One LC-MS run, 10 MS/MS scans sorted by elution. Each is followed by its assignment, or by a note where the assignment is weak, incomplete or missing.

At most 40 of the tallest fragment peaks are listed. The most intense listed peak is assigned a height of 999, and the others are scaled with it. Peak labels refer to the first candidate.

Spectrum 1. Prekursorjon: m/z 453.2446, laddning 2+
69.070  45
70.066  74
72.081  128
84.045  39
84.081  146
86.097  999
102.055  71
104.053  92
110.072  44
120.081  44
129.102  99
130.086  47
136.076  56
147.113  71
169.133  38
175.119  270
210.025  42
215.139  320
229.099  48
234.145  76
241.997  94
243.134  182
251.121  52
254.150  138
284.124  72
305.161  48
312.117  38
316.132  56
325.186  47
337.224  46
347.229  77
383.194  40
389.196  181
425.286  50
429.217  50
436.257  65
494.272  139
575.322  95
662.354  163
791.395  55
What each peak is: y_1 147.113; y_2 234.145; y_3 347.229; y_5 575.322; y_6 662.354; y_7 791.395; b_2 243.134; y_1-H2O 129.102; y_1-NH3 130.086; a_2 215.139; int PM 229.099; int SPM 316.132; int SPMI 429.217; imm(P) 70.066; imm(E-H2O) 84.045; imm(K-NH3) 84.081; imm(L/I) 86.097; imm(E) 102.055; imm(M) 104.053
Putative peptide: IESPMISK as its M+1 isotope
Reliability: 99%
Alternative assignments: none found
Chemical formula: C39H69N9O13S; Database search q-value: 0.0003; Protein: Protein translocase subunit SecA (secA, D8DT73); Residues: 782-789; Neutral mass: 904.475 Da (M+1 peak)

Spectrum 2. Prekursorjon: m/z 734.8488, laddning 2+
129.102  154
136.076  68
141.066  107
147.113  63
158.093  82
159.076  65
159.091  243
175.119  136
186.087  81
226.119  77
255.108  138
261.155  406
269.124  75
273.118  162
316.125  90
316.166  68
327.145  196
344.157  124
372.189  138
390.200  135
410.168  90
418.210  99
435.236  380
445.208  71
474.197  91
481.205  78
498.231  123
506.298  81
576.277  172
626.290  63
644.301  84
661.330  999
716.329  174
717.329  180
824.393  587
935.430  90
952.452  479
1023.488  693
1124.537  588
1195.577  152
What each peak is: y_1 175.119; y_3 435.236; y_5 661.330; y_6 824.393; y_7 952.452; y_8 1023.488; y_9 1124.537; y_10 1195.577; b_2 159.076; b_3 273.118; b_4 344.157; b_5 445.208; b_7 644.301; y_1-NH3 158.093; y_3-NH3 418.210; y_7-NH3 935.430; b_2-H2O 141.066; b_3-H2O 255.108; b_6-H2O 498.231; b_7-H2O 626.290; int NA 186.087; int ATAQ 372.189; imm(Y) 136.076
Putative peptide: GTNATAQYPEPYR as its M+1 isotope
Reliability: 99%
Alternative assignments: none found
Chemical formula: C64H94N18O22; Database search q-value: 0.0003; Protein: Alpha-glucuronidase (PBR_0398, D7SFH0); Residues: 517-529; Neutral mass: 1467.683 Da (M+1 peak)

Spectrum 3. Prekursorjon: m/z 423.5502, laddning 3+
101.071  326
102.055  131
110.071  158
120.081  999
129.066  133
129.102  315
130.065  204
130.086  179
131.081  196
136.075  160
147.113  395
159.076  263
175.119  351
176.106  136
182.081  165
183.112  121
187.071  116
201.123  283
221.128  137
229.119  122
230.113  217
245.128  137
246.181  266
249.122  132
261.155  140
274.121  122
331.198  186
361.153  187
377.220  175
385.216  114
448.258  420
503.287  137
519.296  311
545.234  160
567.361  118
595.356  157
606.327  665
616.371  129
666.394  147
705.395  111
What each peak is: y_1 147.113; y_2 246.181; y_3 377.220; y_4 448.258; y_5 519.296; y_6 606.327; y_7 705.395; b_2 129.066; y_1-H2O 129.102; y_1-NH3 130.086; b_6-H2O 545.234; a_2 101.071; int TG-CO 131.081; int TG 159.076; int GE 187.071; int EV-CO 201.123; int FT-CO 221.128; int EV 229.119; int SAA 230.113; int FT 249.122; int AAM 274.121; int SAAM 361.153; imm(E) 102.055; imm(F) 120.081
Putative peptide: GAFTGEVSAAMVK as its M+1 isotope
Reliability: 99%
Alternative assignments: none found
Chemical formula: C55H90N14O18S; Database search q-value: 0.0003; Protein: Triosephosphate isomerase (tpiA_2, D8DVS6); Residues: 73-85; Neutral mass: 1267.629 Da (M+1 peak)

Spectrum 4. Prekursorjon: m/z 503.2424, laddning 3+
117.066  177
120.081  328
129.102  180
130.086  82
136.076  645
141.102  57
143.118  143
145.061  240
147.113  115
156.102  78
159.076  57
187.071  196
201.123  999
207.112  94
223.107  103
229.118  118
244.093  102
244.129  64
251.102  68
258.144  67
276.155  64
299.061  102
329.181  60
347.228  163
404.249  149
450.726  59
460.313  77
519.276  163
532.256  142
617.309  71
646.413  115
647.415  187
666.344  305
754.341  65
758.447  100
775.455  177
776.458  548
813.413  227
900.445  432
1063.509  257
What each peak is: y_1 147.113; y_2 276.155; y_3 404.249; y_4 519.276; y_5 666.344; y_6 813.413; y_7 900.445; y_7++ 450.726; y_8 1063.509; y_8++ 532.256; y_10++ 617.309; b_2 145.061; y_1-H2O 129.102; y_1-NH3 130.086; y_2-H2O 258.144; a_2 117.066; int GE-CO 159.076; int GE 187.071; int YS-CO 223.107; int GEG 244.093; int DK 244.129; int YS 251.102; imm(F) 120.081; imm(Y) 136.076
Putative peptide: SGEGLYSFFDKEK as its M+1 isotope
Reliability: 99%
Alternative assignments: none found
Chemical formula: C69H99N15O23; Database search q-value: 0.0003; Protein: D-alanine--D-alanine ligase (ddl, D8DU60); Residues: 25-37; Neutral mass: 1506.705 Da (M+1 peak)

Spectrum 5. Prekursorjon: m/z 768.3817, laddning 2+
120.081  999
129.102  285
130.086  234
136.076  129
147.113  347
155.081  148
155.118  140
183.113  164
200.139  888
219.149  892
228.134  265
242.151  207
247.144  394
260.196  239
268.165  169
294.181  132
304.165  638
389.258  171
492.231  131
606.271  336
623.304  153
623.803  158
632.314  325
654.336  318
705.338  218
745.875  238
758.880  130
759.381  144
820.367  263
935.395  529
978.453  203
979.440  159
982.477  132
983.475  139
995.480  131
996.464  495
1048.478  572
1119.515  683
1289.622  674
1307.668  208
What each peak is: y_1 147.113; y_4 492.231; y_5 606.271; y_6 705.338; y_7 820.367; y_8 935.395; y_9 1048.478; y_10 1119.515; y_12 1289.622; b_2 247.144; b_3 304.165; y_1-H2O 129.102; y_1-NH3 130.086; a_2 219.149; precursor-H2O++ 759.381; int GLA 242.151; imm(F) 120.081
Putative peptide: FVGLALDDVNE[Methyl]SDK
Reliability: 75%
Alternative assignments: FVGLALDDVNESD[Methyl]K (15%)
Protein: Flavodoxin (PBR_2474, D8DZB4); Residues: 135-148; Neutral mass: 1534.749 Da

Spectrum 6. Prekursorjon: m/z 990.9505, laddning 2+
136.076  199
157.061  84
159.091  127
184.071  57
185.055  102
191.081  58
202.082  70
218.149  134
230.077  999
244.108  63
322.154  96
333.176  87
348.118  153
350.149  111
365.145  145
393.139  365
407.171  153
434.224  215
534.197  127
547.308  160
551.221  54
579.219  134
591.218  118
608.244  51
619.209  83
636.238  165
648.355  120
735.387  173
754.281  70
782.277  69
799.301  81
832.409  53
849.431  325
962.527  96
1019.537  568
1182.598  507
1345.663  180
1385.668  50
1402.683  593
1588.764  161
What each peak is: y_2 218.149; y_3 333.176; y_4 434.224; y_5 547.308; y_6 648.355; y_7 735.387; y_8 849.431; y_10 1019.537; y_11 1182.598; y_12 1345.663; y_13 1402.683; y_14 1588.764; b_2 230.077; b_3 393.139; b_4 579.219; b_5 636.238; b_6 799.301; y_8-NH3 832.409; y_13-NH3 1385.668; b_5-NH3 619.209; b_6-NH3 782.277; a_2 202.082; a_3 365.145; a_4 551.221; a_5 608.244; int WG 244.108; int YW-CO 322.154; int YW 350.149; int YWG 407.171; imm(Y) 136.076; imm(W) 159.091
Putative peptide: NN[Deamidated]YWGYYGINSTLTDAK
Reliability: 60%
Alternative assignments: N[Deamidated]NYWGYYGINSTLTDAK (35%)
Protein: Outer membrane protein (PBR_0332, D8DXY3); Residues: 556-572; Neutral mass: 1979.886 Da

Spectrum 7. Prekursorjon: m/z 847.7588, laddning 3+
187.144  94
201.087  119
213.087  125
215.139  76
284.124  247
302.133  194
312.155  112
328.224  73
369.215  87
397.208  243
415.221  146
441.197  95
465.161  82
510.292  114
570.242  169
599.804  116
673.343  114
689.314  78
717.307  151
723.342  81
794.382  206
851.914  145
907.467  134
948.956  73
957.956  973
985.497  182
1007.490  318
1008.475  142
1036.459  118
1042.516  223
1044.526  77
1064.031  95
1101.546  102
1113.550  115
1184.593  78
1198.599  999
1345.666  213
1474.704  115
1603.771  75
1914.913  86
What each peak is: y_6 723.342; y_7 794.382; y_8 907.467; y_9 1044.526; y_10 1101.546; y_11 1198.599; y_11++ 599.804; y_12 1345.666; y_12++ 673.343; y_13 1474.704; y_15++ 851.914; y_17 1914.913; y_17++ 957.956; y_18++ 1007.490; y_19++ 1064.031; b_2 201.087; b_3 302.133; b_4 415.221; y_17-H2O++ 948.956; b_3-H2O 284.124; b_4-H2O 397.208; b_5-H2O 510.292; int TI-CO 187.144; int PD 213.087; int TI 215.139; int VPD 312.155; int TII 328.224; int PDVE 441.197; int PDVEE 570.242; int PDVEEF 717.307
Putative peptide: AETIIVPDVEEFPGHIAC[Propionamide]SSLSR
Reliability: 70%
Alternative assignments: none found
Neutral mass: 2540.255 Da

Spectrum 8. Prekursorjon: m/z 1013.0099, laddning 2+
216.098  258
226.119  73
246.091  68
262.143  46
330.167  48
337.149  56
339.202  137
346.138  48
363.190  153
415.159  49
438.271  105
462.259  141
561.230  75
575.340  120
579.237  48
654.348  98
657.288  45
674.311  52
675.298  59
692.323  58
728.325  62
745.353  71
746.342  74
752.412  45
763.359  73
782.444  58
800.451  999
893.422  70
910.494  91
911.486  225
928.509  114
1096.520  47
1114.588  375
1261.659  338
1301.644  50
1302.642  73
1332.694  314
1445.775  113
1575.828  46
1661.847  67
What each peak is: y_2 262.143; y_3 363.190; y_4 462.259; y_5 575.340; y_7 800.451; y_8 928.509; y_9 1114.588; y_10 1261.659; y_11 1332.694; y_12 1445.775; b_2 216.098; b_5 579.237; b_6 692.323; b_7 763.359; b_9 1096.520; b_14 1661.847; y_7-H2O 782.444; y_8-H2O 910.494; y_8-NH3 911.486; b_3-NH3 346.138; b_5-H2O 561.230; b_6-H2O 674.311; b_6-NH3 675.298; b_7-H2O 745.353; b_7-NH3 746.342; int QP 226.119; int SEL 330.167; int PQL 339.202; int PQLV 438.271; int PQLVTD 654.348
Putative peptide: TNFSELAFWQPQLVTDK as its M+1 isotope
Reliability: 99%
Alternative assignments: none found
Chemical formula: C94H138N22O28; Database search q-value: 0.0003; Protein: Alpha-2-macroglobulin family N-region (PBR_0909, D8DVA9); Residues: 1168-1184; Neutral mass: 2024.005 Da (M+1 peak)

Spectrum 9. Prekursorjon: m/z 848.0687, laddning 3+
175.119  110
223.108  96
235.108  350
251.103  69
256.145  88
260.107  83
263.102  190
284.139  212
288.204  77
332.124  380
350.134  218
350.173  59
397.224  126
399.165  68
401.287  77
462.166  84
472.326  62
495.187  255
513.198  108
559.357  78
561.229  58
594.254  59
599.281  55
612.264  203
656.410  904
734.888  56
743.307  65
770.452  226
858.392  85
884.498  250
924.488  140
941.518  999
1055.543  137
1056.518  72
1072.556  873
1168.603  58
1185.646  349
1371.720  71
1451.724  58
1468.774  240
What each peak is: y_1 175.119; y_2 288.204; y_3 401.287; y_4 472.326; y_5 559.357; y_6 656.410; y_7 770.452; y_8 884.498; y_9 941.518; y_10 1072.556; y_11 1185.646; y_12 1371.720; y_13 1468.774; y_13++ 734.888; b_2 263.102; b_3 350.134; b_4 513.198; b_5 612.264; b_6 743.307; y_9-NH3 924.488; b_3-H2O 332.124; b_4-H2O 495.187; b_5-H2O 594.254; a_2 235.108; int SY-CO 223.108; int SY 251.103; int PW-CO 256.145; int MQ 260.107; int PW 284.139; int SYV 350.173; int PWL 397.224; int DPW 399.165; int MQSD 462.166
Putative peptide: DFSYVMQSDPWLMGNNPSALIR as its M+1 isotope
Reliability: 99%
Alternative assignments: none found
Chemical formula: C113H169N29O34S2; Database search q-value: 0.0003; Protein: DUF6850 domain-containing protein (PBR_0433, D8DUF3); Residues: 21-42; Neutral mass: 2541.184 Da (M+1 peak)

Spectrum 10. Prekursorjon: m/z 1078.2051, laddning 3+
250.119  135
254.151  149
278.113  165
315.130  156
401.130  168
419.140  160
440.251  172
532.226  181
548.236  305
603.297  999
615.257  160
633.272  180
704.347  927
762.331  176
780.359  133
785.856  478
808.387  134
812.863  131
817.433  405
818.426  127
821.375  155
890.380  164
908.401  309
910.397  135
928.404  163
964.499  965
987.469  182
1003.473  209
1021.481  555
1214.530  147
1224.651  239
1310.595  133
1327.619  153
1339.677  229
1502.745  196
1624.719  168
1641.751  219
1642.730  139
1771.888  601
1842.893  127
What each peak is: y_5 603.297; y_6 704.347; y_7 817.433; y_8 964.499; y_10 1224.651; y_11 1339.677; y_12 1502.745; y_15 1771.888; b_4 419.140; b_5 532.226; b_6 633.272; b_8 908.401; b_9 1021.481; b_4-H2O 401.130; b_6-H2O 615.257; b_7-H2O 762.331; b_8-H2O 890.380; b_9-H2O 1003.473; int PASIA 440.251; int PATYD 548.236
Putative peptide: SDSEITFQIPASIAPATYDFIFITPEETK as its M+1 isotope
Reliability: 99%
Alternative assignments: none found
Chemical formula: C149H223N31O49; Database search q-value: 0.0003; Protein: Putative polygalacturonase (PBR_0366, D8DY17); Residues: 505-533; Neutral mass: 3231.593 Da (M+1 peak)

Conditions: Sample: Segatella baroniae B14. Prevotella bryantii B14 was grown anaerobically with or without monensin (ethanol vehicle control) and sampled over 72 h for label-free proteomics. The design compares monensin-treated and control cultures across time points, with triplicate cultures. Conditions of this sample: strain: B14; material: cells; medium: M2-B. Enzyme: trypsin. How were the spectra acquired? On Q Exactive HF, using HCD.